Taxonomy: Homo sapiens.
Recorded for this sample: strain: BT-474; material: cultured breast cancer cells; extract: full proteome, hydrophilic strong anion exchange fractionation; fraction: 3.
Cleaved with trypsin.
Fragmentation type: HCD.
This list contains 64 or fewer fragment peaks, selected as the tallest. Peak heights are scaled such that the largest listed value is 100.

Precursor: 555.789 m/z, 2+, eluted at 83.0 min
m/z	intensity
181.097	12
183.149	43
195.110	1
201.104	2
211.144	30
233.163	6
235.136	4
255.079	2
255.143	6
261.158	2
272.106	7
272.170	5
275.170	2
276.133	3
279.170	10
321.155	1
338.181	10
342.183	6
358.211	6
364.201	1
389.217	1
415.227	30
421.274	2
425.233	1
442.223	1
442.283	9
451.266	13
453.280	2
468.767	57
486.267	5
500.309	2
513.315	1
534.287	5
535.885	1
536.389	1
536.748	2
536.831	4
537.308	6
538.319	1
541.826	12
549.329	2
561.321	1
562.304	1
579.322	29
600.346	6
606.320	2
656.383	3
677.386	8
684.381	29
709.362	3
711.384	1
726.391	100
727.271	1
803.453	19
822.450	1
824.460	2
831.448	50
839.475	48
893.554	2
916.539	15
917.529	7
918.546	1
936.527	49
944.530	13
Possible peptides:
1. [Carbamyl]-MPLFQIYR 0.99
PTMs: carbamylation on the N-terminus
Molecular formula: C52H79N13O12S
Calculated mass: 1109.5692 Da
Matched intensity: 58%
Cleavages seen: 6 of 7
Protein match: Protein DOP1B (DOP1B, Q9Y3R5)
Species: Homo sapiens
Residues the ladder does not order: Y7-R8
Peak assignments: 183.149 int PL-CO, 211.144 int PL, 233.163 int LF-CO, 261.158 int LF, 272.106 b2+, 276.133 int FQ, 321.155 y2-NH3+, 338.181 y2+, 358.211 int PLF, 389.217 int LFQ, 451.266 y3+, 468.767 y7++, 486.267 int PLFQ, 579.322 y4+, 709.362 y5-NH3+, 726.391 y5+, 822.450 y6-NH3+, 839.475 y6+, 936.527 y7+